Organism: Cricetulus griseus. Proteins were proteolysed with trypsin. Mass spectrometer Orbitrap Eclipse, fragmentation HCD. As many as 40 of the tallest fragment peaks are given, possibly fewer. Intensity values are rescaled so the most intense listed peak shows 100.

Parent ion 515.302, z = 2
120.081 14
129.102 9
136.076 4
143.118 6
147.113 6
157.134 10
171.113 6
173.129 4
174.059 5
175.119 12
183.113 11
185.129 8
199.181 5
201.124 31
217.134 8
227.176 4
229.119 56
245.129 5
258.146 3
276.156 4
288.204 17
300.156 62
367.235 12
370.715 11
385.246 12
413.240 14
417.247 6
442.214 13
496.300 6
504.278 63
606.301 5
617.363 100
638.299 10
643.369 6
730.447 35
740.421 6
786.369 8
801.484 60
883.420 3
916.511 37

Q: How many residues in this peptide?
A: 9 residues long.

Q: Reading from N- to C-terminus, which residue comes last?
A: R, arginine.

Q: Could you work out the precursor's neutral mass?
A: First m/z − 1.00728, then × 2: 1028.589 Da.

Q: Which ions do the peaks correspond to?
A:
- 157.134: internal AL-CO
- 175.119: y(1)
- 185.129: internal AL
- 199.181: internal LL-CO
- 201.124: a(2)
- 227.176: internal LL
- 229.119: b(2)
- 288.204: y(2)
- 300.156: b(3)
- 385.246: a(4)
- 413.240: b(4)
- 417.247: y(3)
- 504.278: y(4)
- 617.363: y(5)
- 730.447: y(6)
- 801.484: y(7)
- 916.511: y(8)

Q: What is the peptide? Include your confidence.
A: LDALLSELR
ID confidence: secure, 99%

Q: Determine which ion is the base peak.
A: m/z 617.363 is identified as y(5), representing the last 5 residues (LSELR), charge 1+.

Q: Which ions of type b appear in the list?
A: b2, b3 and b4.